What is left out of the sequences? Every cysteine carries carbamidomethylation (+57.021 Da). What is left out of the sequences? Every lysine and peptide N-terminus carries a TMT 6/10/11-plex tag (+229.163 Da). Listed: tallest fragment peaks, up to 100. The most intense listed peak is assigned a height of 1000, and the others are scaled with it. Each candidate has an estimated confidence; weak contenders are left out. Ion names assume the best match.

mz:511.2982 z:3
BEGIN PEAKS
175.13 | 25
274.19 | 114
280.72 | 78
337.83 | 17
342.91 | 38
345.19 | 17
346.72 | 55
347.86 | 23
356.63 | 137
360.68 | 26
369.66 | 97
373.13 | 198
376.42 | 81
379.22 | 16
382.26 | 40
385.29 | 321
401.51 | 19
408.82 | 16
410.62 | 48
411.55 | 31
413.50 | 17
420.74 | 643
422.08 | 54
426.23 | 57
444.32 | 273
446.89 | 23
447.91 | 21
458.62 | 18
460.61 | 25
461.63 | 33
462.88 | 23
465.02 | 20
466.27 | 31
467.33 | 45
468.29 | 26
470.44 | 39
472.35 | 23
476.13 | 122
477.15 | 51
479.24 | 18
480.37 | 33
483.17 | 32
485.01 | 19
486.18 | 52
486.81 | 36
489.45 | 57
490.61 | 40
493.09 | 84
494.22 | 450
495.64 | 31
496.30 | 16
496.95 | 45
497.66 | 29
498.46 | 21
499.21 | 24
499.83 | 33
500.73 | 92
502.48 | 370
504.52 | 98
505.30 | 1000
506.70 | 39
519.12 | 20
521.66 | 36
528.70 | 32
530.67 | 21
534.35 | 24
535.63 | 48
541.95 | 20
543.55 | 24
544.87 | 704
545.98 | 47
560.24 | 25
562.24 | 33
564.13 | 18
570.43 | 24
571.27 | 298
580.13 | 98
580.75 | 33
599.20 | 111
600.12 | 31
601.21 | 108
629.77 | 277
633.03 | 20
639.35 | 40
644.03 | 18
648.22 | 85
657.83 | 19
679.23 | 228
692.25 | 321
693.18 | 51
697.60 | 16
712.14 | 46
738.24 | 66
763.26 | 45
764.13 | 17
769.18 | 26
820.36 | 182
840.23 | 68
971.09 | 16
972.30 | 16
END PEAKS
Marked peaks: y1 175.13; y2 274.19; b5^2 356.63; y3 373.13; b6-H2O^2 376.42; b6^2 385.29; b7^2 420.74; y4 444.32; b8^2 494.22; precursor-H2O^3 505.30; b9^2 544.87; b10-H2O^2 or a4 571.27; b10^2 580.13; b4 599.20; b4 isotope 600.12; b11^2 629.77; b12^2 679.23; y6 692.25; y6 isotope 693.18; y7 763.26; y7 isotope 764.13; b6 769.18; y8 820.36; b7 840.23
Call: SPQGLGAFTAVVR - 99%
Modified residues: only the fixed ones | Elemental formula: C66[13C]4H115N18[15N]O19 | Calculated mass: 1530.8721 Da | Precursor mass error: +0.4 ppm | Backbone bonds with an ion: 9 of 12 | From protein: Receptor-type tyrosine-protein phosphatase S (Ptprs, B0V2N1) | Organism: Mus musculus | Neutral mass: 1530.873 Da | Order not fixed by the main ion series: S1-G4

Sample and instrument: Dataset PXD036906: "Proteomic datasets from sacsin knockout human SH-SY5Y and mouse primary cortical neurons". Sampled organism(s): Mus musculus. The protein sample was treated with trypsin for digestion. Acquired with CID fragmentation. Fragment tolerance: 0.5 m/z.